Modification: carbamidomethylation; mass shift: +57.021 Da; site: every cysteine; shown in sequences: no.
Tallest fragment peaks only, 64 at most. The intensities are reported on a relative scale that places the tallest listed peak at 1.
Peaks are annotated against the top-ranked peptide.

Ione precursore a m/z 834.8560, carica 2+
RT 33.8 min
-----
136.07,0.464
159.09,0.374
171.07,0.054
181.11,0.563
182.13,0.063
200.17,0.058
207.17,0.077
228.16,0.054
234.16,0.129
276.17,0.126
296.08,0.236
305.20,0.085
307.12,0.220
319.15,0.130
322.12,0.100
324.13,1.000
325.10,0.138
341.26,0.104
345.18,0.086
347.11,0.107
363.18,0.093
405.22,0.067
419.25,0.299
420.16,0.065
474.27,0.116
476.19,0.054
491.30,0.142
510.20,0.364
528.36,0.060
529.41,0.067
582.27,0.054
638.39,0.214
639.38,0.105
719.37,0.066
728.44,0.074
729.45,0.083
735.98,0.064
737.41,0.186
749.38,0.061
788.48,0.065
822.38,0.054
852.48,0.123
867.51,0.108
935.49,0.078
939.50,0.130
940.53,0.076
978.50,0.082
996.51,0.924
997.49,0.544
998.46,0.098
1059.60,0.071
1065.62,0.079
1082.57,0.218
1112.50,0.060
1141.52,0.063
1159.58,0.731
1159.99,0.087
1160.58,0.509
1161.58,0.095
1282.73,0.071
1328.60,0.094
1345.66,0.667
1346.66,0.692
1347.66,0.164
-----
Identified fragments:
* 324.13 = b2
* 996.51 = y9
* 1159.58 = y10
* 1346.66 = y11 M+1
* 1345.66 = y11
* 997.49 = y9 M+1
* 159.09 = immonium W
* 510.20 = b3
* 296.08 = a2
* 307.12 = b2-NH3
* 638.39 = y5
* 737.41 = y6
* 491.30 = y4
* 939.50 = y8
* 234.16 = y2
* 852.48 = y7
* 474.27 = y4-NH3
* 639.38 = y5 M+1
* 1328.60 = y11-NH3
* 363.18 = y3
* 345.18 = y3-H2O
* 978.50 = y9-H2O
* 940.53 = y8 M+1
* 719.37 = y6-H2O
* 1141.52 = y10-H2O
Peptide call: YCWYGSDVFQESK - 99%
Mods: only the fixed ones
Chemical formula: C76H101N17O24S
Share of listed intensity explained: 61%
Bond coverage: 10 of 12
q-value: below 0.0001
Protein's organism: Nitrosopumilus maritimus

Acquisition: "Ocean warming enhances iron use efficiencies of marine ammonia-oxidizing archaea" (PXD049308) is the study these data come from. The sample analysed here came from Nitrosopumilus maritimus SCM1. Sample conditions: strain: SCM1; material: whole cells; medium: trace metal clean medium with 1 mM ammonia. Protease used: trypsin. Instrument = Orbitrap Fusion. Low-resolution MS/MS; allow 0.5 m/z on fragment masses.